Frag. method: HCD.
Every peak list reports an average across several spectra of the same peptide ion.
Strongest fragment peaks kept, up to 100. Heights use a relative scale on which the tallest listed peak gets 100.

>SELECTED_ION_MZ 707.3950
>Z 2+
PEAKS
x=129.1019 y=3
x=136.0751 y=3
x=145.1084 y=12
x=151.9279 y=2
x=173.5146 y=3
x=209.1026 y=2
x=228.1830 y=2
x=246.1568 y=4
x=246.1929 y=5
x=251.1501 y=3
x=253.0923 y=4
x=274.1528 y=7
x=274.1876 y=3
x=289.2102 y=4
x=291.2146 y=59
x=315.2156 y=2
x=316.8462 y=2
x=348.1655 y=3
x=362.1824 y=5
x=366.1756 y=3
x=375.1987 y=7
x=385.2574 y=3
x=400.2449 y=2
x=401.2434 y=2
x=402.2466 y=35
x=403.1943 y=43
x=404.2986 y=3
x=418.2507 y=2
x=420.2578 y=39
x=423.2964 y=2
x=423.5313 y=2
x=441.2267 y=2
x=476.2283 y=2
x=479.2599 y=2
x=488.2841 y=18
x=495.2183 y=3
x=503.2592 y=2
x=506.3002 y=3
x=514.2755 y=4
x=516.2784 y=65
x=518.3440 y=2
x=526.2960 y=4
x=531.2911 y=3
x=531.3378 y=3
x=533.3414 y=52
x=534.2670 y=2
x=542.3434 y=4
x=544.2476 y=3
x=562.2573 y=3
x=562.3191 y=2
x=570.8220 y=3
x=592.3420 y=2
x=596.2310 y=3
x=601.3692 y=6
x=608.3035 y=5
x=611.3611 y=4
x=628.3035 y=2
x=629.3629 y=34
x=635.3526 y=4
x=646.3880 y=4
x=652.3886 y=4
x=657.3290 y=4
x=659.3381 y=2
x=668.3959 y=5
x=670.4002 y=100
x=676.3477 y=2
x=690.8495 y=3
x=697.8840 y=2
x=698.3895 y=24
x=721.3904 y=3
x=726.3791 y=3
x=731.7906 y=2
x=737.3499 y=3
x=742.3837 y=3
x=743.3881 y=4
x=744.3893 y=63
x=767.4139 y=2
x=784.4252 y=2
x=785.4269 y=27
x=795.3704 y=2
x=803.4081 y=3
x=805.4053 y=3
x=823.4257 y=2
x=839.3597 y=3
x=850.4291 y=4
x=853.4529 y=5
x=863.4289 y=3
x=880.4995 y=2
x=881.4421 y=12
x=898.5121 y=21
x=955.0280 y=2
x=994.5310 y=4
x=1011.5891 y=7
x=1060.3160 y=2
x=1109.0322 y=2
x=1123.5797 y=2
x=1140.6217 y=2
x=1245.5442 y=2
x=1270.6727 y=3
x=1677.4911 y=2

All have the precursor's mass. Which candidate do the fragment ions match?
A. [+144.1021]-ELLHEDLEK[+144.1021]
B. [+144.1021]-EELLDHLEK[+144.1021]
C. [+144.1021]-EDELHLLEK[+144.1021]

The answer is B.

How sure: 99%
Explained peaks:
  145.1084 cleaved tag
  246.1568 a1
  251.1501 int. HL
  253.0923 int. DH
  274.1528 b1
  274.1876 y1-NH3
  291.2146 y1
  366.1756 int. LDH
  375.1987 a2
  402.2466 y2-H2O
  403.1943 b2
  420.2578 y2
  441.2267 b6++
  479.2599 int. LLDH
  488.2841 a3
  495.2183 int. DHLE
  506.3002 y7++
  516.2784 b3
  533.3414 y3
  570.8220 y8++
  601.3692 a4
  629.3629 b4
  652.3886 y4-H2O
  670.4002 y4
  698.3895 precursor-H2O++
  726.3791 b5-H2O
  744.3893 b5
  767.4139 y5-H2O
  785.4269 y5
  853.4529 a6
  880.4995 y6-H2O
  881.4421 b6
  898.5121 y6
  994.5310 b7
  1011.5891 y7
  1123.5797 b8